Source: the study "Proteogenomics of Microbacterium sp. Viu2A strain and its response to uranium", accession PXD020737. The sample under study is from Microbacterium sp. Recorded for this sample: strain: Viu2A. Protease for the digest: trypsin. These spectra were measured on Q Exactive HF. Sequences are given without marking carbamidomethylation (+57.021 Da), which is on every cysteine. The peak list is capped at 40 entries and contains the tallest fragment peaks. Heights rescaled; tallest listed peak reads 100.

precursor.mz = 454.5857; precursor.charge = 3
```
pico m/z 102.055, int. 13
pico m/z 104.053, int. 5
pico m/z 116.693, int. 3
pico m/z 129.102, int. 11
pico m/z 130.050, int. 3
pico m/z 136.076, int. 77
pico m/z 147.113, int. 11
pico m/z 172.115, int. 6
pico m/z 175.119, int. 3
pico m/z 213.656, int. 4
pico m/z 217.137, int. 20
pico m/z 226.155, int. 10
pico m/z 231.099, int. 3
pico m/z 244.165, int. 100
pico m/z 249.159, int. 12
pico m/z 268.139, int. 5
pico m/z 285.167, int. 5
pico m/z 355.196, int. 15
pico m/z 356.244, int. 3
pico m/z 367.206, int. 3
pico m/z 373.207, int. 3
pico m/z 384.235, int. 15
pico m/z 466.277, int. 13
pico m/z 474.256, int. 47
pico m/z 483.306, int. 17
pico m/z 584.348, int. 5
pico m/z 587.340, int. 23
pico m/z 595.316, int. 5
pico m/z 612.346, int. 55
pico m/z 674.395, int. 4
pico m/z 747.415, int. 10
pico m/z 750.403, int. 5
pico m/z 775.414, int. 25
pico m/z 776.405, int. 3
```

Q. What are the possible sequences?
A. {"QRVVEYITEPK": "99%"}

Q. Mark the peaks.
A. imm(E) at 102.055, y(1)-H2O at 129.102, imm(Y) at 136.076, y(1) at 147.113, y(2)-H2O at 226.155, int. TE at 231.099, y(2) at 244.165, b(2)-NH3 at 268.139, b(2) at 285.167, y(3)-H2O at 355.196, a(3) at 356.244, b(3)-NH3 at 367.206, y(3) at 373.207, b(3) at 384.235, b(4)-NH3 at 466.277, y(4) at 474.256, b(4) at 483.306, a(5) at 584.348, y(5) at 587.340, b(5)-NH3 at 595.316, b(5) at 612.346, a(6) at 747.415, y(6) at 750.403, b(6) at 775.414

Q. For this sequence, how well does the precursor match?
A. m/z calculated: 454.5856. Resulting error: +0.2 ppm.

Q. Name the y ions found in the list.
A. y1, y2, y3, y4, y5 and y6.

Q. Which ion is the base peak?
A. The peak at m/z 244.165 is the ion y(2), which here means the last 2 residues (PK), charge 1+.